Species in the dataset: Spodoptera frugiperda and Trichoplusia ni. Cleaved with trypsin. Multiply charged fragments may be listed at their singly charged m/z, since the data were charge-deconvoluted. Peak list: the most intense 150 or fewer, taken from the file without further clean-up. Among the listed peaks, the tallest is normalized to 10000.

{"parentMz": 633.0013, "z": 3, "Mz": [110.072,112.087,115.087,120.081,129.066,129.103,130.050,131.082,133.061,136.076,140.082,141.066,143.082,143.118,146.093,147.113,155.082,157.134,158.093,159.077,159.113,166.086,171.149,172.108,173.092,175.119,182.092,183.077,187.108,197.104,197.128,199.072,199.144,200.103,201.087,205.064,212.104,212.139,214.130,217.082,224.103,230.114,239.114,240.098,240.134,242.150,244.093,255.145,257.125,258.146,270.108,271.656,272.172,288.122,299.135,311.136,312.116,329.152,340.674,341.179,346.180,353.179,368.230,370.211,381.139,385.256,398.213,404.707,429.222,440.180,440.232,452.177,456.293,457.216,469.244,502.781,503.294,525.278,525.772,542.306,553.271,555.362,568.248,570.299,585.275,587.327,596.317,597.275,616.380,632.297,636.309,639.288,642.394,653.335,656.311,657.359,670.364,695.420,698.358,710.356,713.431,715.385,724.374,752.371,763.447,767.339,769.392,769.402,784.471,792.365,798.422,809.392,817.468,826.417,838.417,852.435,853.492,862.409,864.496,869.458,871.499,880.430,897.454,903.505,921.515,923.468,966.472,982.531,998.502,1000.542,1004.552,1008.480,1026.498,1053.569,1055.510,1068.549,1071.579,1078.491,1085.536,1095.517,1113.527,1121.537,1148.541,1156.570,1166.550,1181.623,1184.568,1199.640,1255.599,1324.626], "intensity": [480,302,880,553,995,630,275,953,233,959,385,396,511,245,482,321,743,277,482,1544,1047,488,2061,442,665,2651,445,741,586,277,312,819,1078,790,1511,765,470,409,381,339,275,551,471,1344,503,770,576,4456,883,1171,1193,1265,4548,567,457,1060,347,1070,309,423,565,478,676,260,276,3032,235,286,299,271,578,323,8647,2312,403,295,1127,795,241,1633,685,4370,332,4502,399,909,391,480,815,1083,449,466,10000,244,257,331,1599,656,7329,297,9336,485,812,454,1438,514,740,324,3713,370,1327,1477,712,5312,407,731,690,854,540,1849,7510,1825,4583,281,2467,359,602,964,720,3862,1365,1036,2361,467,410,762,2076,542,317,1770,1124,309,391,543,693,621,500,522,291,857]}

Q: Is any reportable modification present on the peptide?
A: The answer is no.

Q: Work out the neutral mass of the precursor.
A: Computed: 1895.982 Da. Method: (m/z − 1.00728) × 3.

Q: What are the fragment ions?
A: 112.087 = imm. R-NH3 | 115.087 = internal-AA-CO | 131.082 = internal-SA-CO | 141.066 = internal-SA-H2O | 143.082 = internal-AA | 158.093 = y1-NH3 | 159.077 = internal-SA | 159.113 = internal-SV-CO | 172.108 = internal-QA-CO | 173.092 = internal-AE-CO | 175.119 = y1 | 183.077 = internal-AE-H2O | 187.108 = internal-SV | 197.104 = b2-NH3 | 199.072 = internal-ES-H2O | 200.103 = internal-QA | 201.087 = internal-AE | 212.104 = internal-SAA-H2O | 214.130 = b2 | 217.082 = internal-ES | 230.114 = internal-SAA | 240.134 = internal-ASV-H2O | 242.150 = internal-QL | 244.093 = internal-DQ | 255.145 = y2-NH3 | 257.125 = internal-QQ | 258.146 = internal-ASV | 270.108 = internal-AES-H2O | 272.172 = y2 | 288.122 = internal-AES | 340.674 = b6-H2O++ | 368.230 = y3-NH3 | 370.211 = internal-QLQ | 385.256 = y3 | 404.707 = b7-H2O++ | 429.222 = a4 | 456.293 = y4 | 457.216 = b4 | 542.306 = a5 | 553.271 = b5-NH3 | 555.362 = y5 | 570.299 = b5 | 642.394 = y6 | 670.364 = a6 | 695.420 = y7-H2O | 698.358 = b6 | 713.431 = y7 | 784.471 = y8 | 798.422 = a7 | 809.392 = b7-NH3 | 826.417 = b7 | 853.492 = y9-H2O | 869.458 = a8 | 871.499 = y9 | 880.430 = b8-NH3 | 897.454 = b8 | 982.531 = y10-H2O | 998.502 = a9 | 1000.542 = y10 | 1008.480 = b9-H2O | 1026.498 = b9 | 1053.569 = y11-H2O | 1071.579 = y11 | 1085.536 = a10 | 1095.517 = b10-H2O | 1113.527 = b10 | 1156.570 = a11 | 1166.550 = b11-H2O | 1181.623 = y12-H2O | 1184.568 = b11 | 1199.640 = y12 | 1255.599 = b12 | 1324.626 = b13-H2O

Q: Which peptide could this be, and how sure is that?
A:
* GRDQLQQAESAASVALPR (high)

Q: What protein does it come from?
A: SFRICE_024056 (SFRICE_024056, A0A2H1WU03, Spodoptera frugiperda), residues 436 to 453 (shared; other genes: 1).